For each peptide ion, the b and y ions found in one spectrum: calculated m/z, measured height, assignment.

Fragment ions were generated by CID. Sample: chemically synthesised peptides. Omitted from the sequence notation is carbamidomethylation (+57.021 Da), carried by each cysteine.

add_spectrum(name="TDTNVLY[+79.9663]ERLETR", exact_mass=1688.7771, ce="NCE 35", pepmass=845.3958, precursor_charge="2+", mass=[737.359, 1159.551, 1046.467, 1414.625, 803.437, 674.394, 276.167, 629.813, 686.835, 518.293, 531.241, 580.279, 794.872, 707.816, 1258.619, 405.209, 432.173, 644.325, 758.340, 1016.397, 1172.498, 1285.582, 887.355, 1515.673, 402.222, 523.737, 586.753, 643.295, 318.130, 1372.662], intensity=[100, 32, 30, 26, 18, 16, 15, 12, 12, 8, 8, 6, 6, 5, 5, 4, 4, 4, 4, 4, 4, 4, 3, 3, 2, 2, 2, 2, 1, 1], ann=["y(11)(2+)", "y(8)", "y(7)", "b(11)", "y(6)", "y(5)", "y(2)", "y(9)(2+)", "y(10)(2+)", "y(4)", "b(5)", "y(8)(2+)", "y(12)(2+)", "b(11)(2+)", "y(9)", "y(3)", "b(4)", "b(6)", "b(12)(2+)", "b(8)", "b(9)", "b(10)", "b(7)", "b(12)", "y(6)(2+)", "y(7)(2+)", "b(9)(2+)", "b(10)(2+)", "b(3)", "y(10)"])

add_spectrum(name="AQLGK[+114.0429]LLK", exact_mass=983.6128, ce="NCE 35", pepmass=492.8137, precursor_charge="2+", mass=[785.524, 672.440, 200.103, 838.515, 313.187, 373.281, 393.266, 725.430, 260.197, 457.295, 612.346, 615.419, 147.113, 370.208], intensity=[100, 69, 45, 22, 15, 9, 8, 8, 6, 6, 6, 6, 4, 1], ann=["y(6)", "y(5)", "b(2)", "b(7)", "b(3)", "y(3)", "y(6)(2+)", "b(6)", "y(2)", "y(7)(2+)", "b(5)", "y(4)", "y(1)", "b(4)"])

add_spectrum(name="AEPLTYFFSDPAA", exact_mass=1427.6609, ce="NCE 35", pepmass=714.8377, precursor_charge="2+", mass=[607.272, 822.403, 754.341, 675.335, 969.472, 917.404, 460.204, 512.271, 1018.452, 1056.504, 258.145, 373.172, 1171.531, 411.224], intensity=[100, 81, 76, 56, 35, 21, 16, 14, 12, 12, 8, 8, 8, 5], ann=["y(6)", "b(7)", "y(7)", "b(6)", "b(8)", "y(8)", "y(5)", "b(5)", "y(9)", "b(9)", "y(3)", "y(4)", "b(10)", "b(4)"])